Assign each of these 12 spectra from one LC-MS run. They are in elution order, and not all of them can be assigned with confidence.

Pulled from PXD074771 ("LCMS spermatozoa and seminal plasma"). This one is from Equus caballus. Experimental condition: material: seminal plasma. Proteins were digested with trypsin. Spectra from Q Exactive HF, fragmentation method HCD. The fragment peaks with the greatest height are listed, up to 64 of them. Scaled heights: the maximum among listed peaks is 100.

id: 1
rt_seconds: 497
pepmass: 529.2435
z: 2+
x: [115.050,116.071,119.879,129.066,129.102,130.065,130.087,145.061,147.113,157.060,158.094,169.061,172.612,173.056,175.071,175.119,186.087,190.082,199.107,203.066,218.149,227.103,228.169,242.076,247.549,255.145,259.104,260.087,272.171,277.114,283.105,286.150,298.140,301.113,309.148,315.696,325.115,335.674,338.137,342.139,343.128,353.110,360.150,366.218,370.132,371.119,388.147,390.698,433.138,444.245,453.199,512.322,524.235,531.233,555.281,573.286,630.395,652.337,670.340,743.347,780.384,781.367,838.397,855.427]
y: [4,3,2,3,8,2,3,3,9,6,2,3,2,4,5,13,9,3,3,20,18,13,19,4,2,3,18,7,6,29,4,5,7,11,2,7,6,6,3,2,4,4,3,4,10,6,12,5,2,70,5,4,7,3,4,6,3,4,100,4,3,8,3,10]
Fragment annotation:
| m/z | ion |
|---|---|
| 147.113 | y1 +K |
| 218.149 | y2 +A |
| 444.245 | y4 +PE |
| 573.286 | y5 +E |
| 670.340 | y6 +P |
| 335.674 | y6^2 |
| 855.427 | y8 +GQ |
| 203.066 | b2 +SN[Deamidated] |
| 260.087 | b3 +G |
| 388.147 | b4 +Q |
| 129.102 | y1-18 |
| 130.087 | y1-17 |
| 555.281 | y5-18 |
| 780.384 | y7-18 |
| 781.367 | y7-17 |
| 390.698 | y7-18^2 |
| 838.397 | y8-17 |
| 242.076 | b3-18 |
| 370.132 | b4-18 |
| 371.119 | b4-17 |
| 175.071 | a2 |
| 360.150 | a4 |
| 145.061 | int N[Deamidated]G-28 |
| 158.094 | int GQ-28 |
| 173.056 | int N[Deamidated]G |
| 186.087 | int GQ |
| 199.107 | int PE-28 |
| 227.103 | int PE |
| 298.140 | int PEA |
| 301.113 | int N[Deamidated]GQ |
| 453.199 | int PEPE |
| 524.235 | int PEPEA |
Top hit: SN[Deamidated]GQPEPEAK - 0.98

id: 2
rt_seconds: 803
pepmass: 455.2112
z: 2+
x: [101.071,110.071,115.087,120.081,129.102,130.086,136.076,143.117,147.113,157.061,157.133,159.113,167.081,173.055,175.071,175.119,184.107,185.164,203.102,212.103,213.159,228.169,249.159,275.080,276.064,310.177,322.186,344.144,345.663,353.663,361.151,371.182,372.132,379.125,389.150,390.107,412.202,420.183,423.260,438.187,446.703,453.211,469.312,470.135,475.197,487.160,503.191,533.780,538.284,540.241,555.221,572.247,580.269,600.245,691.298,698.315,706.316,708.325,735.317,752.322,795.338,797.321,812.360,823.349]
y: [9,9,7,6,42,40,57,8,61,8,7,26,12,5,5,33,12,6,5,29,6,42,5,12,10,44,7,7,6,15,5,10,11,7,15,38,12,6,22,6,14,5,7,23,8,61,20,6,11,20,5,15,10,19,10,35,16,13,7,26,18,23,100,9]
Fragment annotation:
| m/z | ion |
|---|---|
| 147.113 | y1 +K |
| 310.177 | y2 +Y |
| 423.260 | y3 +I |
| 538.284 | y4 +D |
| 698.315 | y5 +C[Carbamidomethyl] |
| 812.360 | y6 +N |
| 212.103 | b2 +PN |
| 372.132 | b3 +C[Carbamidomethyl] |
| 487.160 | b4 +D |
| 600.245 | b5 +I |
| 129.102 | y1-18 |
| 130.086 | y1-17 |
| 795.338 | y6-17 |
| 470.135 | b4-17 |
| 184.107 | a2 |
| 572.247 | a5 |
| 275.080 | int NC[Carbamidomethyl] |
| 276.064 | int C[Carbamidomethyl]D |
| 389.150 | int C[Carbamidomethyl]DI |
| 390.107 | int NC[Carbamidomethyl]D |
| 503.191 | int NC[Carbamidomethyl]DI |
| 136.076 | immonium Y |
Top hit: PNC[Carbamidomethyl]DIYK - 0.99

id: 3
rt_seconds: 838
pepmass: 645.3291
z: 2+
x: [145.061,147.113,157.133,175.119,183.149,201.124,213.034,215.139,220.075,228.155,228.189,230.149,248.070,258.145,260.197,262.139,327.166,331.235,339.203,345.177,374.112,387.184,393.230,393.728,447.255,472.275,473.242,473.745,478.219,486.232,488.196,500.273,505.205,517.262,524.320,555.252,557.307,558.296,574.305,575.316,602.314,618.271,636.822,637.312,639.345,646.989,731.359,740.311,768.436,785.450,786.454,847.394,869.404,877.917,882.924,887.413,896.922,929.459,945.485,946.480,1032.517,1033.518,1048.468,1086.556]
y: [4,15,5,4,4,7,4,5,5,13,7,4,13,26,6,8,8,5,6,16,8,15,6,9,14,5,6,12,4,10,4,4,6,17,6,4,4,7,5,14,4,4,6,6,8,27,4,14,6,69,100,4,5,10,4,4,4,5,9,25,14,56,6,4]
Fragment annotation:
| m/z | ion |
|---|---|
| 147.113 | y1 +K |
| 262.139 | y2 +D |
| 447.255 | y3 +K[Carbamidomethyl] |
| 575.316 | y4 +Q |
| 785.450 | y6 +PI |
| 393.230 | y6^2 |
| 945.485 | y7 +C[Carbamidomethyl] |
| 473.242 | y7^2 |
| 1032.517 | y8 +S |
| 145.061 | b2 +SG |
| 258.145 | b3 +I |
| 345.177 | b4 +S |
| 505.205 | b5 +C[Carbamidomethyl] |
| 557.307 | y4-18 |
| 558.296 | y4-17 |
| 327.166 | b4-18 |
| 230.149 | a3 |
| 636.822 | precursor-17^2 |
| 339.203 | int PIQ |
| 524.320 | int PIQK[Carbamidomethyl] |
| 639.345 | int PIQK[Carbamidomethyl]D |
Top hit: SGISC[Carbamidomethyl]PIQK[Carbamidomethyl]DK - 0.75

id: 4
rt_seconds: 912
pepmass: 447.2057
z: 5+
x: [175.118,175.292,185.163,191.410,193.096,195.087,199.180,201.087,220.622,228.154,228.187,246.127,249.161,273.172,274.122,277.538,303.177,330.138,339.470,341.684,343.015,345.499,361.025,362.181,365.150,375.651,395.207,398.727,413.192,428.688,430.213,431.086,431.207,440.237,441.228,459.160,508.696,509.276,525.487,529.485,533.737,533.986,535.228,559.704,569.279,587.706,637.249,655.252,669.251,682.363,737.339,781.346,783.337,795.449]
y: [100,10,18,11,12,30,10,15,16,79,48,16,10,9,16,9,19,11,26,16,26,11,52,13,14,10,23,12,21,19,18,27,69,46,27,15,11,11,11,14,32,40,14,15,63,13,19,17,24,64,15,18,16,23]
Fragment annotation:
| m/z | ion |
|---|---|
| 175.118 | y1 +R |
| 303.177 | y2 +Q |
| 440.237 | y3 +H |
| 220.622 | y3^2 |
| 569.279 | y4 +E |
| 682.363 | y5 +L |
| 341.684 | y5^2 |
| 795.449 | y6 +I |
| 428.688 | b7^2 |
| 508.696 | b8^2 +C[Carbamidomethyl] |
| 339.470 | b8^3 |
| 637.249 | b11^2 +AEG |
Top hit: VGHHQC[Carbamidomethyl]HC[Carbamidomethyl]AEGYILEHQR at M+1 - 0.99

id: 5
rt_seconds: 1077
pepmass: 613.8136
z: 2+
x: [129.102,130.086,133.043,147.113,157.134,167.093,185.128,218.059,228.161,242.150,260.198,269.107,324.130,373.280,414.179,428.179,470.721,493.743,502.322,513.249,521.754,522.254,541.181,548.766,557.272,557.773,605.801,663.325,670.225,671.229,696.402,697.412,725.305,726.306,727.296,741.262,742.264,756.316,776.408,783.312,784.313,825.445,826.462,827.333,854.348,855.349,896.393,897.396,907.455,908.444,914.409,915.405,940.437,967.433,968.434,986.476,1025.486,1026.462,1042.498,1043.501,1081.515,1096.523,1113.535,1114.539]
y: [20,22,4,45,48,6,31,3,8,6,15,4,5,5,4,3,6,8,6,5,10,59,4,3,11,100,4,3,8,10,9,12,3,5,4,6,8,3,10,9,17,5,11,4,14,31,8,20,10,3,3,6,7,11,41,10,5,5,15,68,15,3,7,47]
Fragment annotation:
| m/z | ion |
|---|---|
| 147.113 | y1 +K |
| 260.198 | y2 +L |
| 373.280 | y3 +L |
| 502.322 | y4 +E |
| 696.402 | y5 +H[Carbamidomethyl] |
| 825.445 | y6 +E |
| 1042.498 | y8 +GC[Carbamidomethyl] |
| 521.754 | y8^2 |
| 1113.535 | y9 +A |
| 557.272 | y9^2 |
| 185.128 | b2 +IA |
| 242.150 | b3 +G |
| 725.305 | b6 +C[Carbamidomethyl]EH[Carbamidomethyl] |
| 854.348 | b7 +E |
| 967.433 | b8 +L |
| 129.102 | y1-18 |
| 130.086 | y1-17 |
| 157.134 | a2 |
| 541.181 | int GC[Carbamidomethyl]EH[Carbamidomethyl] |
| 133.043 | immonium C(cam) |
Top hit: IAGC[Carbamidomethyl]EH[Carbamidomethyl]ELLK - 0.75

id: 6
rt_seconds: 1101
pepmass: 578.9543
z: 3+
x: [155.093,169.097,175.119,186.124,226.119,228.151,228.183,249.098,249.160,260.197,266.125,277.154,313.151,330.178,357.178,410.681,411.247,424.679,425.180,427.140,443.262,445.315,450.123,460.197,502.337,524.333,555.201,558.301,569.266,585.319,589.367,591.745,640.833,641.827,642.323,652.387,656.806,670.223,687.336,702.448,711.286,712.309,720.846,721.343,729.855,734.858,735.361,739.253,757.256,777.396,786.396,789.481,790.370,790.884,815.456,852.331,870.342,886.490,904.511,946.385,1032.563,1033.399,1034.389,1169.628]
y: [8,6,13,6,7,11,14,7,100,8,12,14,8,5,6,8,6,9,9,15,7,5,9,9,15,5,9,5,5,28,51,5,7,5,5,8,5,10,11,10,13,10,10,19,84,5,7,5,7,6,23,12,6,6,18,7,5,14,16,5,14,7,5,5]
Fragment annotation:
| m/z | ion |
|---|---|
| 260.197 | y2 +LK |
| 445.315 | y3 +K[Carbamidomethyl] |
| 502.337 | y4 +G |
| 589.367 | y5 +S |
| 702.448 | y6 +I |
| 789.481 | y7 +S |
| 904.511 | y8 +D |
| 1032.563 | y9 +Q |
| 1169.628 | y10 +H |
| 585.319 | y10^2 |
| 729.855 | y12^2 +C[Carbamidomethyl]E |
| 786.396 | y13^2 +I |
| 277.154 | b2 +YI |
| 946.385 | b7 |
| 1033.399 | b8 +S |
| 886.490 | y8-18 |
| 640.833 | y11-18^2 |
| 720.846 | y12-18^2 |
| 721.343 | y12-17^2 |
| 777.396 | y13-18^2 |
| 249.160 | a2 |
| 266.125 | int HQ |
| 330.178 | int SGK[Carbamidomethyl] |
| 427.140 | int C[Carbamidomethyl]EH |
| 443.262 | int ISGK[Carbamidomethyl] |
| 555.201 | int C[Carbamidomethyl]EHQ |
Top hit: YIC[Carbamidomethyl]EHQDSISGK[Carbamidomethyl]LK - 0.75; or YIC[Carbamidomethyl]EHQDSISGKLK[Carbamidomethyl] - 0.10

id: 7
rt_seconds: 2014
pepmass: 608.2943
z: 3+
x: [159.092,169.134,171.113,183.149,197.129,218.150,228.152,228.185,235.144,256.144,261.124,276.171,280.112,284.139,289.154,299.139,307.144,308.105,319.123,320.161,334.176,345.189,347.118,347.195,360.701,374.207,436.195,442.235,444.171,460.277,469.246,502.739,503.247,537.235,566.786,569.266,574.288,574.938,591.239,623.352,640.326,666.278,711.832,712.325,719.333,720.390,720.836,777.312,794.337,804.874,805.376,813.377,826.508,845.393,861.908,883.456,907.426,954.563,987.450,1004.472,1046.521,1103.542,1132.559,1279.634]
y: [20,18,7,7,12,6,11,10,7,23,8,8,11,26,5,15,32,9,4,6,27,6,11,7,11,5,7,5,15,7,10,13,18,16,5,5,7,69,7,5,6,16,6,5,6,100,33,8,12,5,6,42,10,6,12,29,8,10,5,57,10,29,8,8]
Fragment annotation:
| m/z | ion |
|---|---|
| 307.144 | y2 +C[Carbamidomethyl]K |
| 537.235 | y4 +TE |
| 666.278 | y5 +E |
| 794.337 | y6 +Q |
| 907.426 | y7 +L |
| 1004.472 | y8 +P |
| 502.739 | y8^2 |
| 1132.559 | y9 +K |
| 566.786 | y9^2 |
| 1279.634 | y10 +F |
| 640.326 | y10^2 |
| 813.377 | y12^2 +WC[Carbamidomethyl] |
| 861.908 | y13^2 +P |
| 574.938 | y13^3 |
| 197.129 | b2 +VP |
| 777.312 | y6-17 |
| 987.450 | y8-17 |
| 711.832 | y11-17^2 |
| 804.874 | y12-17^2 |
| 169.134 | a2 |
| 444.171 | int PWC[Carbamidomethyl] |
| 591.239 | int PWC[Carbamidomethyl]F |
| 719.333 | int PWC[Carbamidomethyl]FK |
| 159.092 | immonium W |
| 805.376 | y12-17^2 isotope |
Top hit: VPWC[Carbamidomethyl]FKPLQETEC[Carbamidomethyl]K at M+1 - 0.99

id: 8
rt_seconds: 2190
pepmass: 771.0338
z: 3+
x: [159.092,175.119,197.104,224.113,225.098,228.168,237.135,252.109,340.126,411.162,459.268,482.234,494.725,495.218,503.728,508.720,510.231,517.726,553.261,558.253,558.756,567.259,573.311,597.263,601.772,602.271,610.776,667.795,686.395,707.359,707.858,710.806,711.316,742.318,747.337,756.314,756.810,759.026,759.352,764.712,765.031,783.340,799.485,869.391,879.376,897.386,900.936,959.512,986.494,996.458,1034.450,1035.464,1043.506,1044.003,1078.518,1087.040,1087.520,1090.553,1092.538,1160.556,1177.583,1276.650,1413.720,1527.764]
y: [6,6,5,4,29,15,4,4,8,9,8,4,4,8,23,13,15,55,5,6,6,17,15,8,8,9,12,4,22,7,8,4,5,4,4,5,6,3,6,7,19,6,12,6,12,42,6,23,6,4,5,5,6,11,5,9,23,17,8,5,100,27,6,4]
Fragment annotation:
| m/z | ion |
|---|---|
| 175.119 | y1 +R |
| 459.268 | y5 |
| 573.311 | y6 +N |
| 686.395 | y7 +L |
| 799.485 | y8 +I |
| 959.512 | y9 +C[Carbamidomethyl] |
| 1090.553 | y10 +M |
| 1177.583 | y11 +S |
| 1276.650 | y12 +V |
| 1413.720 | y13 +H |
| 707.359 | y13^2 |
| 1527.764 | y14 +N |
| 900.936 | y16^2 +SW |
| 1043.506 | y19^2 +DAV |
| 225.098 | b2 +HS |
| 340.126 | b3 +D |
| 411.162 | b4 +A |
| 510.231 | b5 +V |
| 597.263 | b6 +S |
| 783.340 | b7 +W |
| 897.386 | b8 +N |
| 1034.450 | b9 +H |
| 517.726 | b9^2 |
| 567.259 | b10^2 +V |
| 610.776 | b11^2 +S |
| 756.314 | b13^2 +MC[Carbamidomethyl] |
| 869.391 | b15^2 +IL |
| 1160.556 | y11-17 |
| 879.376 | b8-18 |
| 508.720 | b9-18^2 |
| 558.253 | b10-18^2 |
| 601.772 | b11-18^2 |
| 197.104 | a2 |
| 482.234 | a5 |
| 765.031 | precursor-17^3 |
| 224.113 | int NH-28 |
| 237.135 | int HV |
| 252.109 | int NH |
| 159.092 | immonium W |
| 558.756 | b10-18^2 isotope |
| 602.271 | b11-18^2 isotope |
| 707.858 | y13^2 isotope |
| 756.810 | b13^2 isotope |
| 1044.003 | y19^2 isotope |
Top hit: HSDAVSWNHVSMC[Carbamidomethyl]ILNGGGIR at M+1 - 0.99

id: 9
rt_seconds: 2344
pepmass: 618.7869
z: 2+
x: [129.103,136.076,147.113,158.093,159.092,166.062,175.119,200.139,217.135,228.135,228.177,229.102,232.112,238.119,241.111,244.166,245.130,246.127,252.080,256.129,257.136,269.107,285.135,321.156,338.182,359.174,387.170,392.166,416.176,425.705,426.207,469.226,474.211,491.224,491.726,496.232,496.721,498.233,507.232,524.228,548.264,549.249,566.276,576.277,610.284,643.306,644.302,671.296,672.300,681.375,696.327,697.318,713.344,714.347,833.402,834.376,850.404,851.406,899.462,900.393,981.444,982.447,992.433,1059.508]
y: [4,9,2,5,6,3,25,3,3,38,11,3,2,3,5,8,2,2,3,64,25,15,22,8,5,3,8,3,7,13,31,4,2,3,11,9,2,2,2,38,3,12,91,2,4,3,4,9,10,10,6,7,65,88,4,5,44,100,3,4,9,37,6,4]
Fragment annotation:
| m/z | ion |
|---|---|
| 175.119 | y1 +R |
| 338.182 | y2 +Y |
| 469.226 | y3 +M |
| 566.276 | y4 +P |
| 713.344 | y5 +F |
| 850.404 | y6 +H |
| 425.705 | y6^2 |
| 981.444 | y7 +M |
| 491.224 | y7^2 |
| 256.129 | b2 +[Formyl]-NI |
| 387.170 | b3 +M |
| 524.228 | b4 +H |
| 671.296 | b5 +F |
| 158.093 | y1-17 |
| 321.156 | y2-17 |
| 548.264 | y4-18 |
| 549.249 | y4-17 |
| 238.119 | b2-18 |
| 228.135 | a2 |
| 359.174 | a3 |
| 496.232 | a4 |
| 643.306 | a5 |
| 217.135 | int IM-28 |
| 229.102 | int PM |
| 241.111 | int MH-28 |
| 245.130 | int IM |
| 269.107 | int MH |
| 285.135 | int HF |
| 392.166 | int PMY |
| 416.176 | int MHF |
| 136.076 | immonium Y |
Top hit: [Formyl]-NIMHFPMYR - 0.90

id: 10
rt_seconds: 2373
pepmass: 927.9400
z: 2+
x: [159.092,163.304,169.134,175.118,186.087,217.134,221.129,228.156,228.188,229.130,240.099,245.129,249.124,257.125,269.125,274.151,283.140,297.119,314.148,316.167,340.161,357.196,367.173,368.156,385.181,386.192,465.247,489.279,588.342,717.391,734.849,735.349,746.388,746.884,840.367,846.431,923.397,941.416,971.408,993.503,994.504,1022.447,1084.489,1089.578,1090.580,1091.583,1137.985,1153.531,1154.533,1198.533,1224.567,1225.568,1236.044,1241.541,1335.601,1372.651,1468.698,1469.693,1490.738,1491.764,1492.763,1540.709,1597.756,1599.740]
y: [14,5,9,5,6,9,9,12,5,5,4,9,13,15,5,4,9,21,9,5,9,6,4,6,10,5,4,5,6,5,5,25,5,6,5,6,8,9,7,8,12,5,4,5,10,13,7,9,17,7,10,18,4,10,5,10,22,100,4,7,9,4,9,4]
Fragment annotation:
| m/z | ion |
|---|---|
| 175.118 | y1 +R |
| 489.279 | y4 +NSL |
| 588.342 | y5 +V |
| 717.391 | y6 +E |
| 846.431 | y7 +E |
| 993.503 | y8 +F |
| 1153.531 | y9 +C[Carbamidomethyl] |
| 1224.567 | y10 +A |
| 1468.698 | y12 +PF |
| 734.849 | y12^2 |
| 257.125 | b3 +GAQ |
| 314.148 | b4 +G |
| 385.181 | b5 +A |
| 240.099 | b3-17 |
| 297.119 | b4-17 |
| 367.173 | b5-18 |
| 368.156 | b5-17 |
| 229.130 | a3 |
| 316.167 | int APF |
| 735.349 | y12^2 isotope |
| 994.504 | y8 isotope |
| 1154.533 | y9 isotope |
| 1225.568 | y10 isotope |
| 1469.693 | y12 isotope |
Top hit: GAQGAPFAC[Carbamidomethyl]FEEVNSLR at M+2 - 0.99

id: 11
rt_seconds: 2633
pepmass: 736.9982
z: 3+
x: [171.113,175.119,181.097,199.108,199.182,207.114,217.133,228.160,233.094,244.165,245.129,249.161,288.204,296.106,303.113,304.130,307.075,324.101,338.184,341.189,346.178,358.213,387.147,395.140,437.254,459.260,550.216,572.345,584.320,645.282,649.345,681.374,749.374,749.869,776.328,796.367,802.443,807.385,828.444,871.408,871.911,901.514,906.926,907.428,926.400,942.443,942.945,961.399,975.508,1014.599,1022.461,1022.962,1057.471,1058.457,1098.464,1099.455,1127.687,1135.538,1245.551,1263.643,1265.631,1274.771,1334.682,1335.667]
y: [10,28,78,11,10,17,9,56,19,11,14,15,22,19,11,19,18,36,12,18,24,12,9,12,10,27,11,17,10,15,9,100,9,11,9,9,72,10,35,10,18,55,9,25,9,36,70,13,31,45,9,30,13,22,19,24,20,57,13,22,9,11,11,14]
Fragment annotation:
| m/z | ion |
|---|---|
| 175.119 | y1 +R |
| 338.184 | y2 +Y |
| 437.254 | y3 +V |
| 584.320 | y4 +F |
| 681.374 | y5 +P |
| 341.189 | y5^2 |
| 828.444 | y6 +F |
| 975.508 | y7 +F |
| 1135.538 | y8 +C[Carbamidomethyl] |
| 1263.643 | y9 +K |
| 1334.682 | y10 +A |
| 749.374 | y11^2 +Y |
| 871.408 | y13^2 +ED |
| 906.926 | y14^2 +A |
| 942.443 | y15^2 +A |
| 1022.461 | y16^2 +C[Carbamidomethyl] |
| 324.101 | b2 +YC[Carbamidomethyl] |
| 395.140 | b3 +A |
| 926.400 | b15-18^2 |
| 296.106 | a2 |
| 303.113 | int C[Carbamidomethyl]AA |
| 871.911 | y13^2 isotope |
| 907.428 | y14^2 isotope |
| 942.945 | y15^2 isotope |
| 1022.962 | y16^2 isotope |
Top hit: YC[Carbamidomethyl]AAEDYAKC[Carbamidomethyl]FFPFVYR at M+2 - 0.99

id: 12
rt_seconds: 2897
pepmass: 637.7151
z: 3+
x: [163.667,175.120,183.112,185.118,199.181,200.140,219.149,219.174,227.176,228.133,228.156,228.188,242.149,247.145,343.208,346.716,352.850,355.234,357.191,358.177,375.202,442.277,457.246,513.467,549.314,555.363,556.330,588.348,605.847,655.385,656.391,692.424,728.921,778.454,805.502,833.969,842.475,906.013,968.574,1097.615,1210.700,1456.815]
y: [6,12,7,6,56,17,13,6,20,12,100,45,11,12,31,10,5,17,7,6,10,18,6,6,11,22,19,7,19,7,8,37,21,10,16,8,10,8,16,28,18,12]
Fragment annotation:
| m/z | ion |
|---|---|
| 175.120 | y1 +R |
| 343.208 | y3 +PA |
| 442.277 | y4 +V |
| 555.363 | y5 +L |
| 692.424 | y6 +H |
| 346.716 | y6^2 |
| 805.502 | y7 +L |
| 968.574 | y8 +Y |
| 1097.615 | y9 +E |
| 549.314 | y9^2 |
| 1210.700 | y10 +L |
| 605.847 | y10^2 |
| 655.385 | y11^2 +V |
| 1456.815 | y12 +F |
| 728.921 | y12^2 |
| 778.454 | y13^2 +V |
| 842.475 | y14^2 +Q |
| 227.176 | b2 +II |
| 355.234 | b3 +Q |
| 833.969 | y14-17^2 |
| 199.181 | a2 |
| 200.140 | int QV-28 |
| 219.149 | int VF-28 |
| 228.133 | int QV |
| 242.149 | int IQ |
| 247.145 | int VF |
| 375.202 | int QVF |
Top hit: IIQVFVLEYLHLVPAR at M+1 - 0.99